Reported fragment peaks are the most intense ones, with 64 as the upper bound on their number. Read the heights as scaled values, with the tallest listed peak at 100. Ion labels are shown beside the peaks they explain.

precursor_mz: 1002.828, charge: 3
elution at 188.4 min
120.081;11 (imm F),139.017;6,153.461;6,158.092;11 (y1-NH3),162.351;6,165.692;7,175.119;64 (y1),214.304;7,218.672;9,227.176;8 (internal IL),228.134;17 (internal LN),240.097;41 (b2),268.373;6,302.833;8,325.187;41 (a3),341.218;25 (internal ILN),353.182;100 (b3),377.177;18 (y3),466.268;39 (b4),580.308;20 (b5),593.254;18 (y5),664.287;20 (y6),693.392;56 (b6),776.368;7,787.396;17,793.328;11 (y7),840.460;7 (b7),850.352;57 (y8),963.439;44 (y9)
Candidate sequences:
1. [Gln->pyro-Glu]-QQILNIFLEDDRFVETVLGEASESDR	99%
Mods: cyclisation to pyroglutamate on the N-terminus | Monoisotopic mass: 3005.4618 Da | Organism: Proteus mirabilis | Order taken from the database: Q1-Q2, L8-V17, S22-E23, S24-D25

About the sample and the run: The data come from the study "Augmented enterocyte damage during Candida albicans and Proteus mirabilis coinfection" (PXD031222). Species listed for the study: Candida albicans and Proteus mirabilis HI4320. Experimental condition: strain: HI4320; medium: KBM cell culture medium; treatment: none (unconditioned medium); time: 5 h. Digestion was done with trypsin. Mass spectrometer used: Q Exactive HF.